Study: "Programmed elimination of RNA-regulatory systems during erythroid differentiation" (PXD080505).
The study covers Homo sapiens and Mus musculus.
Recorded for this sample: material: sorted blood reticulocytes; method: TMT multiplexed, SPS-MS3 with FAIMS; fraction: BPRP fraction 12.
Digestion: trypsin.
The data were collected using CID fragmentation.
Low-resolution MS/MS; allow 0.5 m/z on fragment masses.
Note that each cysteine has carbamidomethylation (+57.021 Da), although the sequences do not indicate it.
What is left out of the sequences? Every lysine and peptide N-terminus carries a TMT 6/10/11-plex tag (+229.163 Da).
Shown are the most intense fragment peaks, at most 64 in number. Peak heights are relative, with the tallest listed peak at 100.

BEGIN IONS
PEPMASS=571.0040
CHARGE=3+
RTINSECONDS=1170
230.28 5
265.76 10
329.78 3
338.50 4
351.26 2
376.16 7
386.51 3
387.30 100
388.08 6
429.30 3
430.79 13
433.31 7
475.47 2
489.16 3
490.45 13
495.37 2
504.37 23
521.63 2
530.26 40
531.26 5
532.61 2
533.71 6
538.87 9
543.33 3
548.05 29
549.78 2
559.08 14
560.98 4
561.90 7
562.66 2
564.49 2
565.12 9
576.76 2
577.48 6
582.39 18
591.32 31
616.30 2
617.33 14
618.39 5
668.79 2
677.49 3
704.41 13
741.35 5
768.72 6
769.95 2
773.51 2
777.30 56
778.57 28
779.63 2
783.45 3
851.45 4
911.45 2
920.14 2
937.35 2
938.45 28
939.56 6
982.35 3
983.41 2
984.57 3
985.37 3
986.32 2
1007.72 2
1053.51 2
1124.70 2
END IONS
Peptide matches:
1. KADSFSSPGK	99%
Molecular formula: C68[13C]12H130N15[15N]3O22 | Calculated monoisotopic mass: 1709.9921 Da | Share of listed intensity explained: 62% | Backbone bonds with an ion: 8 of 9 | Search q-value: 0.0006 | From protein: MKIAA4127 protein (Bltp3a, Q570Z6) | Precursor neutral mass: 1709.990 Da | Residues whose order the peaks leave open: K1-A2
Explained peaks:
265.76	y3^2
329.78	b2^2
376.16	y1
387.30	b3^2
430.79	b4^2
433.31	y2
504.37	b5^2
530.26	y3
531.26	y3 13C
538.87	b6-18^2
548.05	b6^2
565.12	prec-18^3
582.39	b7-18^2
591.32	b7^2
617.33	y4
618.39	y4 13C
704.41	y5
773.51	b3
851.45	y6
938.45	y7
939.56	y7 13C
1053.51	y8